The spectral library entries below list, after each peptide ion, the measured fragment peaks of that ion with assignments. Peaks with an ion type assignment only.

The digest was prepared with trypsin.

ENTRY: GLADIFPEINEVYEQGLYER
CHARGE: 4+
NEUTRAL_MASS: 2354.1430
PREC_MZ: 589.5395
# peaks
120.080;25 (imm F)
143.114;58 (a2)
287.131;17 (y2-NH3)
300.155;17 (internal LAD)
343.164;21 (internal NEV)
357.171;33 (b4)
439.210;17 (y7-NH3++)
467.222;97 (y3)
470.259;37 (b5)
487.255;18 (internal IFPE)
580.303;54 (y4)
583.273;73 (internal PEINE)
599.329;17 (b6-H2O)
637.335;100 (y5)
747.346;58 (y6-H2O)
748.361;32 (y6-NH3)
765.400;71 (y6)
843.416;18 (b8)
894.427;37 (y7)
895.443;42 (y7 isotope)
934.920;12 (y15-NH3++)
1040.452;21 (y8-NH3)
1057.473;100 (y8)
1057.525;38 (y17++)
1199.601;12 (b11)
P(correct): 99%

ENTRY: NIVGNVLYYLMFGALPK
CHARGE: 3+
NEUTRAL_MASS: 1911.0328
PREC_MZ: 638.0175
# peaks
200.147;100 (a2)
244.177;93 (y2)
327.210;23 (b3)
357.253;16 (y3)
384.223;21 (b4)
485.326;21 (y5)
632.378;49 (y6)
876.515;14 (y8)
1039.556;14 (y9)
1202.595;14 (y10)
P(correct): 99%

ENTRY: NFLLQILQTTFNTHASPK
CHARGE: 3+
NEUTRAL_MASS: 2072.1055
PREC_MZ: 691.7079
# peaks
214.161;27 (internal LQ-CO)
234.130;100 (a2)
239.120;12 (internal TH)
242.151;56 (internal LQ)
244.176;25 (y2)
245.102;15 (b2-NH3)
262.124;64 (b2)
331.205;26 (y3)
355.239;30 (internal LLQ)
357.201;23 (b3-H2O)
358.186;21 (b3-NH3)
375.204;66 (b3)
384.226;10 (y4-H2O)
402.243;14 (y4)
488.297;9 (b4)
493.224;9 (y9-NH3++)
521.282;11 (y5-H2O)
539.299;15 (y5)
543.259;12 (y10-H2O++)
640.353;13 (y6)
754.376;14 (y7)
901.445;23 (y8)
1002.514;14 (y9)
1085.537;12 (y10-H2O)
1103.559;34 (y10)
1213.563;35 (y11-H2O)
1231.576;17 (y11)
1457.751;12 (y13)
P(correct): 99%

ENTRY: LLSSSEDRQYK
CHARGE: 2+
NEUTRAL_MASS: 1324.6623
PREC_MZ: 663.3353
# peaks
86.098;26 (imm L/I)
199.182;26 (a2)
227.179;11 (b2)
310.182;7 (y2)
550.253;30 (y9++)
594.329;36 (y4)
691.357;8 (y5-H2O)
709.357;22 (y5)
838.416;7 (y6)
888.436;15 (b8)
925.440;8 (y7)
1012.499;18 (y8)
1081.482;13 (y9-H2O)
1082.451;11 (y9-NH3)
1099.504;90 (y9)
1195.572;7 (y10-NH3)
1325.688;100 (p)
P(correct): 99%